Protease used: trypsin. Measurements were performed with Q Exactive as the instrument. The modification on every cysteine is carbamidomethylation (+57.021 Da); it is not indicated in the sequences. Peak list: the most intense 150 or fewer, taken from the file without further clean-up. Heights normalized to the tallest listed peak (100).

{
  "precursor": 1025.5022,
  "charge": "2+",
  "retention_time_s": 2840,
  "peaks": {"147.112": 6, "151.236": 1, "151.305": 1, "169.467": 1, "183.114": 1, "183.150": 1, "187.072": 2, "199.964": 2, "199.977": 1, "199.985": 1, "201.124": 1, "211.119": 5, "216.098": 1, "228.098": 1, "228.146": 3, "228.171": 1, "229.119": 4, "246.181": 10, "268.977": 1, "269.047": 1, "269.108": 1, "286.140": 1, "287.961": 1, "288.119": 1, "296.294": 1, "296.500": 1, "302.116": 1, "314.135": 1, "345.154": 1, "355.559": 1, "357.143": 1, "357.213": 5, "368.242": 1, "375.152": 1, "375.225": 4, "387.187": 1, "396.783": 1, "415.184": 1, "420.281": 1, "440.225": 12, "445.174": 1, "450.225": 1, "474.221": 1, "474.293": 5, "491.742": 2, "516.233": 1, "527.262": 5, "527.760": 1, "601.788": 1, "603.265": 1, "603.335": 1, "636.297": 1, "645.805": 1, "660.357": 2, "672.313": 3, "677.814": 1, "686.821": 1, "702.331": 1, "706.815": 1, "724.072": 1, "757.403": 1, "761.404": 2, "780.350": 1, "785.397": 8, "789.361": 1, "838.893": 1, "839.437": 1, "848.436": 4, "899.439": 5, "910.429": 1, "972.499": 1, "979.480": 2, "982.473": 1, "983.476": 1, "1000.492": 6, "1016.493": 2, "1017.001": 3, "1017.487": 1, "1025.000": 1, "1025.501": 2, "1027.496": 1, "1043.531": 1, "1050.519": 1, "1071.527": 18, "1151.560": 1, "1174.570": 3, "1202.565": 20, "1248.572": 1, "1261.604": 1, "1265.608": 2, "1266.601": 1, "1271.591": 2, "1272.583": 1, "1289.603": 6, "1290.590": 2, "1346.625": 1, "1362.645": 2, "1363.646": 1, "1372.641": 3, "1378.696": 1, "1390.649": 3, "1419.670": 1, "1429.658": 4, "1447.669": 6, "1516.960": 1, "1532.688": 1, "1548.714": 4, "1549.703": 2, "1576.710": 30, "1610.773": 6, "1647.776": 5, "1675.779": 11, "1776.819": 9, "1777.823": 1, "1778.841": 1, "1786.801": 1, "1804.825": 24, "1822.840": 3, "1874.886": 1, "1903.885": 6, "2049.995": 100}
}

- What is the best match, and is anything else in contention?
  1. ARPDTMINTAMSTGEVEVK: firm, 99%

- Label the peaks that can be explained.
  y1 = 147.112, int GE = 187.072, int EV-CO = 201.124, b2-NH3 = 211.119, int NT = 216.098, b2 = 228.146, y2-H2O = 228.171, int EV = 229.119, y2 = 246.181, int GEV = 286.140, int TGE = 288.119, int PDT = 314.135, y3-H2O = 357.213, int STGE = 375.152, y3 = 375.225, int TGEV = 387.187, int GEVE = 415.184, b4 = 440.225, int PDTM = 445.174, y4 = 474.293, b9-H2O^2+ = 491.742, b10-H2O^2+ = 527.262, b10-H2O^2+ 13C = 527.760, b11^2+ = 601.788, y5 = 603.335, b12-H2O^2+ = 636.297, y6 = 660.357, b6 = 672.313, b13-H2O^2+ = 686.821, a7 = 757.403, y7 = 761.404, b15-NH3^2+ = 780.350, b7 = 785.397, y8 = 848.436, b8 = 899.439, a9 = 972.499, y9 = 979.480, b9-H2O = 982.473, b9-H2O 13C = 983.476, b9 = 1000.492, precursor-H2O^2+ = 1016.493, precursor-H2O^2+ 13C = 1017.001, precursor^2+ = 1025.501, a10 = 1043.531, y10 = 1050.519, b10 = 1071.527, y11 = 1151.560, a11 = 1174.570, b11 = 1202.565, y12-NH3 = 1248.572, a12 = 1261.604, y12 = 1265.608, y12 13C = 1266.601, b12-H2O = 1271.591, b12 = 1289.603, a13 = 1362.645, a13 13C = 1363.646, b13-H2O = 1372.641, y13 = 1378.696, b13 = 1390.649, a14 = 1419.670, b14-H2O = 1429.658, b14 = 1447.669, a15 = 1548.714, b15 = 1576.710, y15 = 1610.773, a16 = 1647.776, b16 = 1675.779, a17 = 1776.819, a17 13C = 1777.823, a17 13C2 = 1778.841, b17-H2O = 1786.801, b17 = 1804.825, y17 = 1822.840, b18 = 1903.885, precursor = 2049.995

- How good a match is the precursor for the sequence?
  Calculation gives m/z 1025.5008, hence an error of +1.4 ppm.

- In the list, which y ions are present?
  y1, y2, y3, y4, y5, y6, y7, y8, y9, y10, y11, y12, y13, y15 and y17.

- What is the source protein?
  Aspartate--tRNA ligase (aspS, A0A0B7GXJ0, Treponema phagedenis), residues 82 to 100.

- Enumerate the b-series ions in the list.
  b2, b4, b6, b7, b8, b9, b10, b11, b12, b13, b14, b15, b16, b17 and b18.